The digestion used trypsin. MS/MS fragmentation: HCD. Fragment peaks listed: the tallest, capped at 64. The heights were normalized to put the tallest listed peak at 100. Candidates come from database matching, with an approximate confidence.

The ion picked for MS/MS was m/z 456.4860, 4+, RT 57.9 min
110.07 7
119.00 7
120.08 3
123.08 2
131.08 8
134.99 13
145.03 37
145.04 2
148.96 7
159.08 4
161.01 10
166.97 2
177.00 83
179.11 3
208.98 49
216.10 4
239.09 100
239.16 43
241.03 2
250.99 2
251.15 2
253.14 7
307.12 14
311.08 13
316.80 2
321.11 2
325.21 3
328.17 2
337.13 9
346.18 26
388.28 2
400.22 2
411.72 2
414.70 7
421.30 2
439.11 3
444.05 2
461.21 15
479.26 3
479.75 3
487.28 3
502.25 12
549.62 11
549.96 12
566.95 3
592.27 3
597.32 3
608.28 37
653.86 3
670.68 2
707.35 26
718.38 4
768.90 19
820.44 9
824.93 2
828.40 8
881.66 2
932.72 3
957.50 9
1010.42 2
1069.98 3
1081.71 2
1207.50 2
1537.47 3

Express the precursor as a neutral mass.
Mass (neutral) 1821.915 Da, computed as (m/z − 1.00728) × 4.

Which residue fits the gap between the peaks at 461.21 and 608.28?
A gap of 147.07 fits phenylalanine (F), residue mass 147.07.

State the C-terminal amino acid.
Arginine (R)

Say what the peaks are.
y3 346.18
y4 461.21
y5 608.28
y6 707.35
y7 820.44
y8 957.50
y8^2 479.26
y10^2 597.32
y11^2 653.86
y12^2 718.38
y13^2 768.90
b2 159.08
b9^2 502.25
y3-H2O 328.17
a2 131.08
int LHVH 487.28
immonium H 110.07
immonium F 120.08

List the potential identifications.
ASQTELHVHIVFDGNR
How sure: very high

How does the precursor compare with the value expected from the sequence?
+1.5 ppm, based on a calculated m/z of 456.4853.

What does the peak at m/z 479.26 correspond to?
m/z 479.26 is labelled y8^2, which refers to the last 8 residues (HIVFDGNR), charge 2+.

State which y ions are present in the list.
y3, y4, y5, y6, y7, y8, y10, y11, y12 and y13.